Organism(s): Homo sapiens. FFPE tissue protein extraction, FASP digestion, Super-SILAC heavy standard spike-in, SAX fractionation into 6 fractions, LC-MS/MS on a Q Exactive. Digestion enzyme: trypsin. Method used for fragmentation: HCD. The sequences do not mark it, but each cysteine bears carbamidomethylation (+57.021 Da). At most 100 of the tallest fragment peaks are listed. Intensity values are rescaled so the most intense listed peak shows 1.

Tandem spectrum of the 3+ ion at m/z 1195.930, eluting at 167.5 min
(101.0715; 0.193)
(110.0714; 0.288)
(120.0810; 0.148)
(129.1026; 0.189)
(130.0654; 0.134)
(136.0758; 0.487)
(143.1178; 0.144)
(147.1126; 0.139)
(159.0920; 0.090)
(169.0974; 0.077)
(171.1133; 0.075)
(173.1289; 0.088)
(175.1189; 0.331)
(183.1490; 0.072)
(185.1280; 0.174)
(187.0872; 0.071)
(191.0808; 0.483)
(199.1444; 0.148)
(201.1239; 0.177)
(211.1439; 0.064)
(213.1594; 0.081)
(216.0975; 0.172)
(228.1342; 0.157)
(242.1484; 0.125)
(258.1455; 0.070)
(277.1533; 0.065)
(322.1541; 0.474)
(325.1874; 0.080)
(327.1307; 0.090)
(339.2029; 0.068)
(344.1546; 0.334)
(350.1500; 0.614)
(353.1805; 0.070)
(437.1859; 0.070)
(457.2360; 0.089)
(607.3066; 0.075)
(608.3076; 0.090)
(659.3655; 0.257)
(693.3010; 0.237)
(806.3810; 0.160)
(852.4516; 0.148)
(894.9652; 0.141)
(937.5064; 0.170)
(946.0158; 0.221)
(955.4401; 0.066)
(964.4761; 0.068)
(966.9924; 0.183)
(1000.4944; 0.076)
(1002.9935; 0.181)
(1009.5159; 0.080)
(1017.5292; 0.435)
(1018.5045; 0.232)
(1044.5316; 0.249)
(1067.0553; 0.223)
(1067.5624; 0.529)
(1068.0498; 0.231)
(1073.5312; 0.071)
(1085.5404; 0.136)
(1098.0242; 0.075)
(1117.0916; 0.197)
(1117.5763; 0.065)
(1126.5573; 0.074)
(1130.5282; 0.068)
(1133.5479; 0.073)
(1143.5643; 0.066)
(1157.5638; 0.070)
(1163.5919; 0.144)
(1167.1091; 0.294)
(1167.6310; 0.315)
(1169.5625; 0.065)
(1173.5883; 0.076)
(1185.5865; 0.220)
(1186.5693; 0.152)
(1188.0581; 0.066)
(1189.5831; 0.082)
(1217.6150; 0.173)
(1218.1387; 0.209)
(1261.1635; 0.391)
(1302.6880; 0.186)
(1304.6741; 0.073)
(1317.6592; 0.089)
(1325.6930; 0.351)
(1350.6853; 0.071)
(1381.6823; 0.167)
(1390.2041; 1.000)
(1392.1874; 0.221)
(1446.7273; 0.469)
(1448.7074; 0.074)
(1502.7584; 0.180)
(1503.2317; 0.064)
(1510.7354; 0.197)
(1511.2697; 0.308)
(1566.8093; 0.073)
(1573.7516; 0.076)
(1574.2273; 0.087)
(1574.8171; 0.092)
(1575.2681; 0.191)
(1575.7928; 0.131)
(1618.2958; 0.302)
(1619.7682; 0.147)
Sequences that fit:
  YWSQQIEESTTVVTTQSAEVGAAETTLTELRR picked at isotope +1 (90%)
Calculated mass: 3583.7642 Da
Intensity explained: 45%
Species: Homo sapiens
Neutral mass: 3584.768 Da (M+1 peak)
Marked peaks:
101.0715  imm. Q
136.0758  imm. Y
159.0920  imm. W
175.1189  y1+
228.1342  int(VGA)
322.1541  a2+
344.1546  int(SQQ)
350.1500  b2+
437.1859  b3+
659.3655  y12++
693.3010  b5+
806.3810  b6+
852.4516  y16++
966.9924  y18++
1017.5292  y19++
1067.0553  y20++
1067.5624  y20++ iso1
1167.1091  y22++
1189.5831  prec-H2O+++
1261.1635  y24++
1325.6930  y25++
1381.6823  y26-NH3++
1390.2041  y26++
1446.7273  y27++
1574.8171  y29++
1618.2958  y30++